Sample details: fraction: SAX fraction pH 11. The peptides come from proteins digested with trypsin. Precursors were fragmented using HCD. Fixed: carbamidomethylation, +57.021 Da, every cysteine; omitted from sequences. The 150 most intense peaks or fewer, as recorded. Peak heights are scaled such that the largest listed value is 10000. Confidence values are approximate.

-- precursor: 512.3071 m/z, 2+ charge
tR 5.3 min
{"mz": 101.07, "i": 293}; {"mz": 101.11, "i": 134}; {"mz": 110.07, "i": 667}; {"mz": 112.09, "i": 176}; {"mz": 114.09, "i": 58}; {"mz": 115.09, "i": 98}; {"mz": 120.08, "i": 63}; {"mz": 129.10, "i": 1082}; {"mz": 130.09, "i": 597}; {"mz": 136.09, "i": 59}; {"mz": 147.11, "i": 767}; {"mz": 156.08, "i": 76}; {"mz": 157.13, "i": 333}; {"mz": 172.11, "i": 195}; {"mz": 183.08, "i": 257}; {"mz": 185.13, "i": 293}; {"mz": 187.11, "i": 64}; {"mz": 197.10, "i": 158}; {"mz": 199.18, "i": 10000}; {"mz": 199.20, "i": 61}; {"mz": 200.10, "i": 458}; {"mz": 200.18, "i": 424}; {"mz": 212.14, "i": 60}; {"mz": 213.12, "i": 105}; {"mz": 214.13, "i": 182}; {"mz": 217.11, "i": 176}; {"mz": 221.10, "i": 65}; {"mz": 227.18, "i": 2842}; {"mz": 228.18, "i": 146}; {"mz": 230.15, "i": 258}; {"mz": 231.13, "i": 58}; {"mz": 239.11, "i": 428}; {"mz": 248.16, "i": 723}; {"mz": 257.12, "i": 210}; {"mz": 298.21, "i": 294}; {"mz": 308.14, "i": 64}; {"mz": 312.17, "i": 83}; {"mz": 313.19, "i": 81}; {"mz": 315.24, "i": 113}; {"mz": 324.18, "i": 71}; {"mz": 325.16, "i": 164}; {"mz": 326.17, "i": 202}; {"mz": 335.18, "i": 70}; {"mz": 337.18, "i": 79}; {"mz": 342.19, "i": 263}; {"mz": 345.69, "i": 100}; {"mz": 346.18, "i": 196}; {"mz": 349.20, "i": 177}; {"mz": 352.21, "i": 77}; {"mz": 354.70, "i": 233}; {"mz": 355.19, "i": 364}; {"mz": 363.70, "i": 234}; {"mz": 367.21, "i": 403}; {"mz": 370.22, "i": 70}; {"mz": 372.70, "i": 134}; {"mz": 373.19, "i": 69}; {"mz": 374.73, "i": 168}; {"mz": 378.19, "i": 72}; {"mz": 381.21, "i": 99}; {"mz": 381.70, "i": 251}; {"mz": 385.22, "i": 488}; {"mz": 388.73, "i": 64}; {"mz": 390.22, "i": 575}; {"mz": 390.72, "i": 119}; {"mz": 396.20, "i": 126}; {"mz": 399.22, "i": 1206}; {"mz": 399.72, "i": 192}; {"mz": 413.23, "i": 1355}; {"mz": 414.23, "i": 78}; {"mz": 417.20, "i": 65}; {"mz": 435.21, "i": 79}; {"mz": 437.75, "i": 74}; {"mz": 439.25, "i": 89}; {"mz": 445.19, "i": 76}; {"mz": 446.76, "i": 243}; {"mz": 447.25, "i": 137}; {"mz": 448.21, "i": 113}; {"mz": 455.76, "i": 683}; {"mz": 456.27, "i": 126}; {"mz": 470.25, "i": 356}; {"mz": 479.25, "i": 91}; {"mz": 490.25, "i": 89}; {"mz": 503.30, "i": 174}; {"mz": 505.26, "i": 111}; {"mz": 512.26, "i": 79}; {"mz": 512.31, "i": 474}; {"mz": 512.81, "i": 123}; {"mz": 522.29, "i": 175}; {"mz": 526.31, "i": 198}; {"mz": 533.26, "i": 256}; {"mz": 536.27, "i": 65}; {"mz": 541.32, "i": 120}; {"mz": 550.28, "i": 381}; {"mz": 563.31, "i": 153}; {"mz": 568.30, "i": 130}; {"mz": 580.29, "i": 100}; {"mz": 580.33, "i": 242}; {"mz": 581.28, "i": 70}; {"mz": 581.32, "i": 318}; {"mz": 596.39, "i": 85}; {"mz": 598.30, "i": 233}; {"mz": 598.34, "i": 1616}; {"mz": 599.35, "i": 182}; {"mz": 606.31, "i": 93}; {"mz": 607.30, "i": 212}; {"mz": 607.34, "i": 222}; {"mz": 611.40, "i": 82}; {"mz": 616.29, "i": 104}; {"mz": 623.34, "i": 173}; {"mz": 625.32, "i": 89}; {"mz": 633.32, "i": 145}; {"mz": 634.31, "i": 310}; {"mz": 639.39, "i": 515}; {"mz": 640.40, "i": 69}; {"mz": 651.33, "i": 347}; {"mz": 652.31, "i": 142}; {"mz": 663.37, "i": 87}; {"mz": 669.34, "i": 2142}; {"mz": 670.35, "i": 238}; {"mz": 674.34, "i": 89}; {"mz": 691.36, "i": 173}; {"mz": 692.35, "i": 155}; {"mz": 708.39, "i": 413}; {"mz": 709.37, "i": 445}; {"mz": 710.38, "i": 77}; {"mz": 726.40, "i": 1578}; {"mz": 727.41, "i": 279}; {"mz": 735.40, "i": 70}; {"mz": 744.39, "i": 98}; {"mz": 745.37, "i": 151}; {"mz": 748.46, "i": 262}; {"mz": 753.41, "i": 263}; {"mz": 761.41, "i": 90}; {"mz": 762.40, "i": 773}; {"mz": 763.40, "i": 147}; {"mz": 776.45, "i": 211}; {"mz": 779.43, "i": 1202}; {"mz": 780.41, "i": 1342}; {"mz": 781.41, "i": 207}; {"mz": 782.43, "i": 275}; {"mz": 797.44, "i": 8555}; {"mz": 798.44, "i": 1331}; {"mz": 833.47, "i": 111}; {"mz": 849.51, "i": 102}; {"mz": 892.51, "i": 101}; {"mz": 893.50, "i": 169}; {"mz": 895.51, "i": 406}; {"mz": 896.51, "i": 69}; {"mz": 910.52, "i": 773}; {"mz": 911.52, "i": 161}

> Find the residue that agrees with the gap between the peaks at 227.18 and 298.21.
The spacing of 71.03 matches alanine (A), whose residue mass is 71.04.

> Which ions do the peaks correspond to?
147.11 is y(1), 248.16 is y(2), 385.22 is y(3), 541.32 is y(4), 598.34 is y(5), 726.40 is y(6), 363.70 is y(6)(2+), 797.44 is y(7), 399.22 is y(7)(2+), 910.52 is y(8), 455.76 is y(8)(2+), 227.18 is b(2), 298.21 is b(3), 639.39 is b(6), 776.45 is b(7), 388.73 is b(7)(2+), 439.25 is b(8)(2+), 129.10 is y(1)-H2O, 130.09 is y(1)-NH3, 230.15 is y(2)-H2O, 231.13 is y(2)-NH3, 367.21 is y(3)-H2O, 580.33 is y(5)-H2O, 581.32 is y(5)-NH3, 708.39 is y(6)-H2O, 709.37 is y(6)-NH3, 354.70 is y(6)-H2O(2+), 355.19 is y(6)-NH3(2+), 779.43 is y(7)-H2O, 780.41 is y(7)-NH3, 390.22 is y(7)-H2O(2+), 892.51 is y(8)-H2O, 893.50 is y(8)-NH3, 446.76 is y(8)-H2O(2+), 447.25 is y(8)-NH3(2+), 199.18 is a(2), 611.40 is a(6), 748.46 is a(7), 503.30 is precursor-H2O(2+), 512.31 is precursor(2+), 157.13 is int IA-CO, 172.11 is int AQ-CO, 185.13 is int IA, 200.10 is int AQ, 214.13 is int GR, 221.10 is int HT-H2O, 239.11 is int HT, 257.12 is int AQG, 313.19 is int IAQ, 342.19 is int QGR, 413.23 is int AQGR, 479.25 is int QGRH, 101.07 is imm(Q), 101.11 is imm(K), 110.07 is imm(H), 112.09 is imm(R-NH3), 200.18 is a(2) iso1, 228.18 is b(2) iso1, 390.72 is y(7)-H2O(2+) iso1, 399.72 is y(7)(2+) iso1, 414.23 is int AQGR iso1, 456.27 is y(8)(2+) iso1, 512.81 is precursor(2+) iso1, 599.35 is y(5) iso1, 640.40 is b(6) iso1, 710.38 is y(6)-NH3 iso1, 727.41 is y(6) iso1, 781.41 is y(7)-NH3 iso1, 798.44 is y(7) iso1, 911.52 is y(8) iso1

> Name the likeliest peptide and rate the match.
LIAQGRHTK, confident

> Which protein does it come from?
Acyl-coenzyme A thioesterase 13 (Acot13, Q9CQR4), residues 128 to 136.

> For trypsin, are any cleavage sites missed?
The peptide has 1, after R6.